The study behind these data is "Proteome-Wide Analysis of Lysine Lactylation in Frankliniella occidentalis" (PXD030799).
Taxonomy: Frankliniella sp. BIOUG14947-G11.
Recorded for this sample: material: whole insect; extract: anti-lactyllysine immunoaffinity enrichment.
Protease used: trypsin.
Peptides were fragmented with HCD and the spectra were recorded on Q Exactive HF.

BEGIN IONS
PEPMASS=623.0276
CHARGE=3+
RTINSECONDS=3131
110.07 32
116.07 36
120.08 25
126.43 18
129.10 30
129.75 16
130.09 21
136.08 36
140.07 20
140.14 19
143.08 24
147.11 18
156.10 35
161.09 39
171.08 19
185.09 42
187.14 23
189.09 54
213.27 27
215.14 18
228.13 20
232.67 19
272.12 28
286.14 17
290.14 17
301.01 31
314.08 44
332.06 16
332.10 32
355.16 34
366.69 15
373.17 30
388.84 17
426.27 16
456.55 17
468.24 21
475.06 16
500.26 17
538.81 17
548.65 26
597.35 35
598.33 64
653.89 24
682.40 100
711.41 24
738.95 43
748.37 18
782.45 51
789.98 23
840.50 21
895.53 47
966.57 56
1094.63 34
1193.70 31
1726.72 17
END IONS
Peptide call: STTTIGLVQALAIHK[+72.0211]NK
Assignment confidence: 90%
Alternatives: none
Formula: C82H143N23O26
Calculated mass: 1866.0575 Da
Mass error: +1.9 ppm
Backbone bonds with an ion: 12 of 16
Protein match: C-1-tetrahydrofolate synthase, cytoplasmic (LOC113209893, A0A6J1SRJ4)
Protein positions: 391-407
Neutral mass: 1866.061 Da
Order not shown by the fragments: S1-T2, H14-N16
Peak annotations:
147.11	y1 +K
598.33	y4 +HK[+72.0211]N
711.41	y5 +I
782.45	y6 +A
895.53	y7 +L
966.57	y8 +A
1094.63	y9 +Q
1193.70	y10 +V
597.35	y10++
653.89	y11++ +L
682.40	y12++ +G
738.95	y13++ +I
189.09	b2 +ST
129.10	y1-H2O
130.09	y1-NH3
171.08	b2-H2O
272.12	b3-H2O
373.17	b4-H2O
161.09	a2
187.14	TI-CO internal
215.14	TI internal
228.13	VQ internal
110.07	imm(H)